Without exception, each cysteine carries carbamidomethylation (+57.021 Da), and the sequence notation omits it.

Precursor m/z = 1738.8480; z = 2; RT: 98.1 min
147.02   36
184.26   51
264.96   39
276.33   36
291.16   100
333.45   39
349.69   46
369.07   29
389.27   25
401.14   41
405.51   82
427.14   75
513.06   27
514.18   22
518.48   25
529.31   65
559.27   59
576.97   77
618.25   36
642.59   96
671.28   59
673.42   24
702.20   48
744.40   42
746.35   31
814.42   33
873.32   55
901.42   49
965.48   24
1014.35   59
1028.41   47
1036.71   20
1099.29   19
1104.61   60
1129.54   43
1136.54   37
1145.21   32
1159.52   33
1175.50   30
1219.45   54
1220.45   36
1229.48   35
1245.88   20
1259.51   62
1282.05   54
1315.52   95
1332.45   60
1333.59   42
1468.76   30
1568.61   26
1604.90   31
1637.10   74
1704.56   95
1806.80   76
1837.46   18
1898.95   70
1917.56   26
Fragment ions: 147.02 [y1], 291.16 [y3], 389.27 [b4], 518.48 [y5], 559.27 [b6], 1104.61 [y10], 1175.50 [y23^2], 1219.45 [y11], 1220.45 [y11 isotope], 1229.48 [b13], 1332.45 [y12], 1333.59 [y12 isotope], 1468.76 [b16-H2O], 1704.56 [y16]
Best match: LGAFGLTEPNAGTDAAGQTTTAVLDGDEWVLNGSK (confidence 0.90)
PTMs: none
Chemical formula: C150H234N40O55
Intensity explained: 26%
Protein: Acyl-CoA dehydrogenase, C-terminal domain protein (HMPREF0389_00744, D6GPX1)
Species: Filifactor alocis
Precursor neutral mass: 3475.681 Da

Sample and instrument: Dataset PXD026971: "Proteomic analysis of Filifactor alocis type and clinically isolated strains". Sample organism: Filifactor alocis. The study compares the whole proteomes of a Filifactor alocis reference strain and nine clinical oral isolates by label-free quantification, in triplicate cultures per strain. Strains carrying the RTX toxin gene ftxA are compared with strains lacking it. Recorded for this sample: material: cells; medium: fastidious anaerobe agar; time: 3 days; extract: tryptic digest (PreOmics iST). Digested with trypsin. Setup: Orbitrap Fusion, HCD. Expect fragment mass errors of up to 0.5 m/z.